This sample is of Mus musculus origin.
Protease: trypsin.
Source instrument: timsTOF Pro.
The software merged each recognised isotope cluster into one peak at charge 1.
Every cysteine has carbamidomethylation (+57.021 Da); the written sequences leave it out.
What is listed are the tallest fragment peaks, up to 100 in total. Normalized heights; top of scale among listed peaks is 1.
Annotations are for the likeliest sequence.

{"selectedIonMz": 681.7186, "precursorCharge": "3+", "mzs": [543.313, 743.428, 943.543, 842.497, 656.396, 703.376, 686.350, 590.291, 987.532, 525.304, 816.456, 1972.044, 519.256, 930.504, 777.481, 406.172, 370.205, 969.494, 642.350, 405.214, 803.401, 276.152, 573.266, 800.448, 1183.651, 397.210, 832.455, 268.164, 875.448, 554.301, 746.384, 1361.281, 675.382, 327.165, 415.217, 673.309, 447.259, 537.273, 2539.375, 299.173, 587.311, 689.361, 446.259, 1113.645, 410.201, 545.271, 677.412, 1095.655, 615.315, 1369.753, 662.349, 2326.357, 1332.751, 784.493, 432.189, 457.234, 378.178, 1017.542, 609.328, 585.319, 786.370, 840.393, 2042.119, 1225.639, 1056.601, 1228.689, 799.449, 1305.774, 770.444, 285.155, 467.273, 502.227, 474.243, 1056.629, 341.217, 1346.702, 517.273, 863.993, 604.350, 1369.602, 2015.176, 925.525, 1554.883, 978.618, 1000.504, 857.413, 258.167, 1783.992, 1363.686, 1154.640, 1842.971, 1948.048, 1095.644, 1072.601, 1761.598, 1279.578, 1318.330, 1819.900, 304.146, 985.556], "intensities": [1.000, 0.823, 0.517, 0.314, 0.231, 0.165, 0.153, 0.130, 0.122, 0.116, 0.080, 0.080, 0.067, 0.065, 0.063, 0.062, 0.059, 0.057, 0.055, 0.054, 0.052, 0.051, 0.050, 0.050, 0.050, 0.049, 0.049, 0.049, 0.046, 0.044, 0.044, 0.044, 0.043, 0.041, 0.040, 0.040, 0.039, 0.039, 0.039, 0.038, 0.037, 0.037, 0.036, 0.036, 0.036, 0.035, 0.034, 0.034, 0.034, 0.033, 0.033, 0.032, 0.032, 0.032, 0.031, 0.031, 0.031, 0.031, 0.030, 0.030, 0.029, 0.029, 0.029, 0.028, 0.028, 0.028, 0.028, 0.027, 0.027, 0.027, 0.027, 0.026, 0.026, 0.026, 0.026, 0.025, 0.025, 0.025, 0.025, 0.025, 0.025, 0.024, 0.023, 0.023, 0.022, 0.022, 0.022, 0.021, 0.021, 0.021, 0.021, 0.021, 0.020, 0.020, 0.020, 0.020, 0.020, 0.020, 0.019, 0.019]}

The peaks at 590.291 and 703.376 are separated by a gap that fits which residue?
The interval measures 113.085 and matches leucine or isoleucine (L/I), residue mass 113.084.

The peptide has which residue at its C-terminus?
K, that is, lysine.

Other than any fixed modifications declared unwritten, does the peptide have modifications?
No modification to report.

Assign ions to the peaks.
{"276.15": "y2 +EK", "446.26": "y4 +GL", "543.31": "y5 +P", "656.40": "y6 +I", "743.43": "y7 +S", "842.50": "y8 +V", "943.54": "y9 +T", "1056.63": "y10 +L", "1113.65": "y11 +G", "299.17": "b3 +ALN", "370.21": "b4 +A", "590.29": "b6 +GY", "703.38": "b7 +I", "816.46": "b8 +L", "930.50": "b9 +N", "987.53": "b10 +G", "525.30": "y5-18", "925.53": "y9-18", "1095.64": "y11-18", "800.45": "y15-17^2", "863.99": "y17-18^2", "410.20": "b5-17", "573.27": "b6-17", "686.35": "b7-17", "1183.65": "b12-18", "1369.75": "b14-18", "675.38": "a7", "268.16": "int(IPG)", "285.16": "int(LNG)", "341.22": "int(ILN)", "397.21": "int(PGLE)", "405.21": "int(AGYI)", "406.17": "int(NAGY)", "447.26": "int(GYIL)"}

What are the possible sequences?
#1 ALNAGYILNGLTVSIPGLEK: 99%

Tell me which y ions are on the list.
y2, y4, y5, y6, y7, y8, y9, y10 and y11.

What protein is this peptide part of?
Coatomer subunit gamma-1 (Copg1, Q9QZE5), residues 541 to 560.

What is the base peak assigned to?
That's y5 at m/z 543.313, in other words the last 5 residues (PGLEK), charge 1+.

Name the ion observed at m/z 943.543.
m/z 943.543 = y9; the last 9 residues (TVSIPGLEK), charge 1+.